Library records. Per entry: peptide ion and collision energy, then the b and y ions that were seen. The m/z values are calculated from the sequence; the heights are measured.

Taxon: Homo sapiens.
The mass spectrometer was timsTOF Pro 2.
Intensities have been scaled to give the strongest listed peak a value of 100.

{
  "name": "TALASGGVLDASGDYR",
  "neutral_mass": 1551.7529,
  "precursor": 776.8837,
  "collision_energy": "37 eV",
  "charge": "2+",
  "moz": [357.213, 501.267, 510.231, 558.288, 597.263, 657.357, 668.300, 770.441, 783.327, 896.411, 1052.501, 1109.522, 1196.554, 1267.591, 1380.675],
  "ab": [86, 44, 28, 28, 36, 58, 51, 40, 89, 100, 57, 75, 65, 81, 32],
  "ann": ["b4", "b6", "y4", "b7", "y5", "b8", "y6", "b9", "y7", "y8", "y10", "y11", "y12", "y13", "y14"]
}

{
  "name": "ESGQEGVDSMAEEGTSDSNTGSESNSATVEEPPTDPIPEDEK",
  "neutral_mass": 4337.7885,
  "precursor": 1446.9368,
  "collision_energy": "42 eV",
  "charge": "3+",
  "moz": [617.278, 619.301, 683.822, 687.294, 827.415, 942.441, 984.458, 1020.394, 1091.431, 1215.046, 1220.474, 1237.595, 1373.096, 1495.680],
  "ab": [69, 82, 100, 25, 22, 45, 52, 50, 62, 20, 24, 37, 94, 52],
  "ann": ["y5", "y11^2", "y12^2", "b7", "y7", "y8", "y18^2", "b10", "b11", "y23^2", "b12", "y11", "y26^2", "y13"]
}

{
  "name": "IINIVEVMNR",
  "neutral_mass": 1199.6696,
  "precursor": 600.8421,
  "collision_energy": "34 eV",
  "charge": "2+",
  "moz": [289.162, 341.218, 648.313, 747.382, 860.466, 974.509],
  "ab": [65, 46, 100, 37, 22, 52],
  "ann": ["y2", "b3", "y5", "y6", "y7", "y8"]
}

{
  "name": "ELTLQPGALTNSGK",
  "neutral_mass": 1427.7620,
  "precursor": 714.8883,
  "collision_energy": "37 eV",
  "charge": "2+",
  "moz": [344.182, 405.209, 457.266, 506.257, 619.341, 747.400, 844.452, 972.511, 1085.595],
  "ab": [80, 39, 35, 100, 7, 40, 80, 64, 41],
  "ann": ["b3", "y4", "b4", "y5", "y6", "y8", "y9", "y10", "y11"]
}

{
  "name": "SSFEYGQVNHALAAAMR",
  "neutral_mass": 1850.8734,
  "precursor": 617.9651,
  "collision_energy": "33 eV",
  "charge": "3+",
  "moz": [377.197, 448.234, 451.182, 477.751, 519.271, 527.285, 619.825, 632.355, 701.356, 703.392, 765.878, 839.388, 839.412, 840.451, 882.928, 954.494, 1053.562, 1238.642],
  "ab": [33, 46, 28, 100, 25, 60, 34, 31, 55, 46, 71, 78, 43, 43, 36, 27, 44, 31],
  "ann": ["y3", "y4", "b4", "y9^2", "y5", "y10^2", "y12^2", "y6", "y13^2", "y7", "y14^2", "b16^2", "y15^2", "y8", "y16^2", "y9", "y10", "y12"]
}

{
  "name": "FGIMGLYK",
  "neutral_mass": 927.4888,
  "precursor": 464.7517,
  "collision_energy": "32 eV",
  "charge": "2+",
  "moz": [310.176, 423.260, 480.282, 506.243, 611.322, 724.406, 781.428],
  "ab": [59, 86, 100, 57, 80, 95, 76],
  "ann": ["y2", "y3", "y4", "b5", "y5", "y6", "y7"]
}

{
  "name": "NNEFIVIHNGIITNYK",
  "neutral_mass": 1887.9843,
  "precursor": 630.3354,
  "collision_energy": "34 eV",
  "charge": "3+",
  "moz": [229.093, 310.176, 358.136, 424.219, 505.204, 525.267, 530.283, 586.825, 618.288, 636.359, 638.351, 692.901, 717.357, 733.394, 751.435, 766.435, 808.456, 830.956, 887.978, 922.499, 1059.558, 1172.642, 1271.711, 1384.795],
  "ab": [90, 46, 65, 19, 75, 44, 56, 100, 60, 65, 80, 36, 60, 59, 44, 31, 43, 47, 75, 42, 19, 40, 21, 39],
  "ann": ["b2", "y2", "b3", "y3", "b4", "y4", "y9^2", "y10^2", "b5", "y11^2", "y5", "y12^2", "b6", "b13^2", "y6", "y13^2", "y7", "y14^2", "y15^2", "y8", "y9", "y10", "y11", "y12"]
}

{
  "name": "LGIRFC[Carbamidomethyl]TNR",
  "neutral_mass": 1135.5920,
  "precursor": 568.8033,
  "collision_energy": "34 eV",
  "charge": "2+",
  "moz": [284.197, 289.162, 550.240, 697.309, 853.410, 962.488, 966.494],
  "ab": [94, 82, 95, 75, 100, 77, 60],
  "ann": ["b3", "y2", "y4", "y5", "y6", "b8", "y7"]
}

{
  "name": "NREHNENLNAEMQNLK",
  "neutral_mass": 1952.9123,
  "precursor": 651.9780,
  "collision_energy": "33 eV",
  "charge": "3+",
  "moz": [374.240, 390.673, 400.194, 447.694, 561.258, 633.339, 651.296, 652.319, 661.298, 762.381, 780.338, 833.419, 920.442, 947.461, 1060.546],
  "ab": [31, 99, 53, 100, 84, 47, 14, 47, 74, 35, 35, 34, 31, 38, 31],
  "ann": ["y3", "b6^2", "b3", "b7^2", "b9^2", "y5", "b5", "y11^2", "b11^2", "y6", "b6", "y7", "y15^2", "y8", "y9"]
}

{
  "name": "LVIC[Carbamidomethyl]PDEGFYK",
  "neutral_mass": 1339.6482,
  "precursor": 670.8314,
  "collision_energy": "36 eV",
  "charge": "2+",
  "moz": [326.244, 457.245, 486.274, 514.266, 583.327, 643.309, 758.336, 827.397, 855.388, 1015.419, 1128.503],
  "ab": [33, 26, 41, 44, 29, 57, 46, 32, 100, 18, 34],
  "ann": ["b3", "y3", "b4", "y4", "b5", "y5", "y6", "b7", "y7", "y8", "y9"]
}

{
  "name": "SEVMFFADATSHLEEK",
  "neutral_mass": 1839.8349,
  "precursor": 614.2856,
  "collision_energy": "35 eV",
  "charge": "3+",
  "moz": [217.082, 316.150, 405.198, 518.282, 624.299, 655.341, 697.833, 742.373, 843.421, 914.458, 1029.485, 1100.522, 1247.590, 1394.659],
  "ab": [33, 50, 100, 18, 52, 25, 41, 32, 50, 30, 56, 22, 21, 33],
  "ann": ["b2", "b3", "y3", "y4", "y11^2", "y5", "y12^2", "y6", "y7", "y8", "y9", "y10", "y11", "y12"]
}

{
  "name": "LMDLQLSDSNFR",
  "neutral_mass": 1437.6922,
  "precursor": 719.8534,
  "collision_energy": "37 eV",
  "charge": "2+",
  "moz": [245.132, 322.187, 360.159, 436.230, 473.243, 523.262, 601.301, 638.289, 714.385, 725.321, 838.405, 916.444, 966.464, 1079.548, 1194.575, 1325.615],
  "ab": [29, 13, 62, 3, 31, 23, 35, 21, 14, 49, 100, 5, 84, 4, 34, 18],
  "ann": ["b2", "y2", "b3", "y3", "b4", "y4", "b5", "y5", "b6", "y6", "y7", "b8", "y8", "y9", "y10", "y11"]
}

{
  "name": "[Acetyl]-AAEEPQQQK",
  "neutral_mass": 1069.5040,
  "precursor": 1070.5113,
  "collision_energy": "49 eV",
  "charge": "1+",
  "moz": [403.230, 443.177, 540.230, 628.341, 668.289, 757.384, 886.427, 924.406, 957.464],
  "ab": [17, 20, 36, 100, 29, 44, 30, 55, 37],
  "ann": ["y3", "b4", "b5", "y5", "b6", "y6", "y7", "b8", "y8"]
}

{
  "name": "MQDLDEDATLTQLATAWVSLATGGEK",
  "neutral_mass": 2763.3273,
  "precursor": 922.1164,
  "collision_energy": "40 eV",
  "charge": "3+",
  "moz": [375.133, 390.198, 491.246, 562.283, 603.244, 675.367, 732.287, 762.399, 847.314, 861.468, 918.351, 923.999, 1019.399, 1047.547, 1118.584, 1132.483, 1139.066, 1219.632, 1233.530],
  "ab": [88, 65, 57, 100, 52, 24, 35, 68, 42, 49, 42, 44, 49, 21, 46, 23, 69, 29, 28],
  "ann": ["b3", "y4", "y5", "y6", "b5", "y7", "b6", "y8", "b7", "y9", "b8", "y18^2", "b9", "y10", "y11", "b10", "y22^2", "y12", "b11"]
}